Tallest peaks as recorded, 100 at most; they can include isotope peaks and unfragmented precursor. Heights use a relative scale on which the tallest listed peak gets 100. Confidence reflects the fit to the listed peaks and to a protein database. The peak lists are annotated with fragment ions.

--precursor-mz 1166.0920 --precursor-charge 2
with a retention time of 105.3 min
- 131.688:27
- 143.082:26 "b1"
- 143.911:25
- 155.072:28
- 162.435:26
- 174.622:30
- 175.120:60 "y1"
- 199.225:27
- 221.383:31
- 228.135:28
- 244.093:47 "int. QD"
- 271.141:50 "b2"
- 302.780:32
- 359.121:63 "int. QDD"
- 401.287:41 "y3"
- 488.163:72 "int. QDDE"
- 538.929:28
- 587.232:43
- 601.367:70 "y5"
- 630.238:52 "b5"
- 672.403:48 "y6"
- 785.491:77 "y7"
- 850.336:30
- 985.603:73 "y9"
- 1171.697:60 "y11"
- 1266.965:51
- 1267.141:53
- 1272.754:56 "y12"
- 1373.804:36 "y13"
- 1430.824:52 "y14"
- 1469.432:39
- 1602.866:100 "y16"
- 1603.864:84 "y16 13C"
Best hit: [Carbamyl]-VQDDEVGDGTTSVTVLAAELLR
Confidence: more likely than not
Alternatives: none

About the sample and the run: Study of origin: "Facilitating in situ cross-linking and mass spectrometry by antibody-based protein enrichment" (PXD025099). The sample analysed here came from Homo sapiens. Recorded for this sample: treatment: no cross-linker; extract: anti-CCT antibody immunoprecipitation. The protein sample was treated with trypsin for digestion. Instrument used: Q Exactive HF. Fragmentation used: HCD.